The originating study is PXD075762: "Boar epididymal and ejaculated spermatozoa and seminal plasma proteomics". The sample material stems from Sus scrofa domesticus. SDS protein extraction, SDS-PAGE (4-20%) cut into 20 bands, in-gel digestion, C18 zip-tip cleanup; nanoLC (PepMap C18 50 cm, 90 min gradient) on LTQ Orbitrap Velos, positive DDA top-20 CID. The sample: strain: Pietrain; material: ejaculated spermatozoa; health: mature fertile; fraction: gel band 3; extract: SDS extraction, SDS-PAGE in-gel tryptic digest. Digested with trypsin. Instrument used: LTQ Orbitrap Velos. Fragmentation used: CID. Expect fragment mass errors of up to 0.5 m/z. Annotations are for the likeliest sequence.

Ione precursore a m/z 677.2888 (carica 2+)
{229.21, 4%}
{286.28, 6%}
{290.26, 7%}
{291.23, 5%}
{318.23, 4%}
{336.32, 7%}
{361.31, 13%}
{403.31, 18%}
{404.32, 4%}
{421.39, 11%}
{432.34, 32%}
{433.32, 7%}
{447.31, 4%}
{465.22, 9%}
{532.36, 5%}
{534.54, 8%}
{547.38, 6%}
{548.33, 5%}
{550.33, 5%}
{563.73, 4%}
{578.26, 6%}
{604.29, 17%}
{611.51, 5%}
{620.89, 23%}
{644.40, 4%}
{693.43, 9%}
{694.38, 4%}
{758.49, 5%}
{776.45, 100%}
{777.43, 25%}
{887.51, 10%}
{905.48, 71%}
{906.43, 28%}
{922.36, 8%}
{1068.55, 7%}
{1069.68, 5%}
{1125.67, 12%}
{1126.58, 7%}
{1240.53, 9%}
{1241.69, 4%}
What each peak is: 776.45 [y7], 905.48 [y8], 432.34 [y3], 906.43 [y8 isotope], 777.43 [y7 isotope], 620.89 [y11++], 604.29 [y5], 361.31 [y2], 1125.67 [y10], 421.39 [a4], 887.51 [y8-H2O], 1240.53 [y11], 693.43 [b6], 922.36 [b9], 1068.55 [y9], 433.32 [y3 isotope], 1126.58 [y10 isotope], 547.38 [y4], 578.26 [b5], 286.28 [b3], 1069.68 [y9 isotope], 758.49 [y7-H2O], 550.33 [a5], 644.40 [y6-NH3], 694.38 [b6 isotope], 229.21 [b2], 1241.69 [y11 isotope]
Peptide call: LN[+0.9840]GYEDGGDAWR (0.95)
PTMs: deamidation on N2; Precursor mass error: -0.2 ppm; Matched intensity: 84%; Bonds covered: 10 of 11; Neutral mass: 1352.563 Da; Residues the ladder does not order: W11-R12